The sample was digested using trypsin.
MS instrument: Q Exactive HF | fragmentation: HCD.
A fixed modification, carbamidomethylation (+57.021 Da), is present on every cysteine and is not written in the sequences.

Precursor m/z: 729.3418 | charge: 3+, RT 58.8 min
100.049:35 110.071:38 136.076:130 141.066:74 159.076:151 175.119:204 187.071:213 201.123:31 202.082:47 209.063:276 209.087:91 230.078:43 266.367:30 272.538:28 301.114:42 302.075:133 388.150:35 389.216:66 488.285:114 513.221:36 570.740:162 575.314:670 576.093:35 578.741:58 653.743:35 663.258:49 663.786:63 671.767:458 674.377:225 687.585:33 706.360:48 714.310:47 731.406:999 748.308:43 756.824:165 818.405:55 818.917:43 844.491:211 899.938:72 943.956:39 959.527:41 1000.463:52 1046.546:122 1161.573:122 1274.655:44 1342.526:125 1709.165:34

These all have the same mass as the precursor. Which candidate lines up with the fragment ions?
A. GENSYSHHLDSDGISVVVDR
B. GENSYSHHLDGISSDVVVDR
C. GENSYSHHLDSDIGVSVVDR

(C)

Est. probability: 0.99
Peak assignments:
imm. H 110.071
imm. Y 136.076
a_2 159.076
y_1 175.119
b_2 187.071
int NS 202.082
b_3 301.114
b_4 388.150
y_3 389.216
y_4 488.285
b_9(2+) 513.221
b_10(2+) 570.740
y_5 575.314
b_12-NH3(2+) 663.258
b_12(2+) 671.767
y_6 674.377
y_13(2+) 706.360
y_7 731.406
b_14-NH3(2+) 748.308
b_14(2+) 756.824
y_15(2+) 818.405
y_8 844.491
y_16(2+) 899.938
y_9 959.527
y_18(2+) 1000.463
y_10 1046.546
y_11 1161.573
y_12 1274.655
b_12 1342.526